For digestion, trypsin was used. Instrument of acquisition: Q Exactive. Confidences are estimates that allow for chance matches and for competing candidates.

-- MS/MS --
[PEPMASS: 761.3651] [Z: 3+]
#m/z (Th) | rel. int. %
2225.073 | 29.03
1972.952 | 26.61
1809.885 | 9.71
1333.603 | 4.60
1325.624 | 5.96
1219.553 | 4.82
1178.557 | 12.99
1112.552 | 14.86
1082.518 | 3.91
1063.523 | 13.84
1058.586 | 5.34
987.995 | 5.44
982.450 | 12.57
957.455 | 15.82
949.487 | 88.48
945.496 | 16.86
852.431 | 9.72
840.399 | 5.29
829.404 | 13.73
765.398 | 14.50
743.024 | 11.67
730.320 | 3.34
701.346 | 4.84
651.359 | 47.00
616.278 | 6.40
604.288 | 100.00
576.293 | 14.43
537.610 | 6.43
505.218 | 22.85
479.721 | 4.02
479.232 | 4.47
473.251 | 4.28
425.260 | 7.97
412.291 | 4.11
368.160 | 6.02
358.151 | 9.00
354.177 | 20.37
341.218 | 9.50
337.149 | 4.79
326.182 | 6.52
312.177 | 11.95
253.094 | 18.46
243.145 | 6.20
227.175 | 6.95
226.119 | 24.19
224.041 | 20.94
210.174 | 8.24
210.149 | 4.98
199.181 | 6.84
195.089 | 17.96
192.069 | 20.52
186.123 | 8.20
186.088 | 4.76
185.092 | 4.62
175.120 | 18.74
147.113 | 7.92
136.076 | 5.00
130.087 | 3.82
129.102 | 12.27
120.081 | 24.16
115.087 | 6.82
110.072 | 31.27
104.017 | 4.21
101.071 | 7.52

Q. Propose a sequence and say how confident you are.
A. HGYFVPQQFN(deam)NPSNPEIHR (98%)

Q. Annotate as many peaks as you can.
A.
ion	m/z
immonium Q	101.071
immonium H	110.072
immonium F	120.081
immonium Y	136.076
y1	175.120
internal PS	185.092
b2	195.089
internal PQ	226.119
y2	312.177
y5++	326.182
internal PQQ	354.177
b3	358.151
internal GYF	368.160
y3	425.260
b8++	479.232
b4	505.218
a5	576.293
b5	604.288
y5	651.359
b6	701.346
internal PQQFN(deam)N	730.320
y6	765.398
b7	829.404
y7	852.431
y8	949.487
b8	957.455
y9	1063.523
y10	1178.557
b10	1219.553
y11	1325.624
b11	1333.603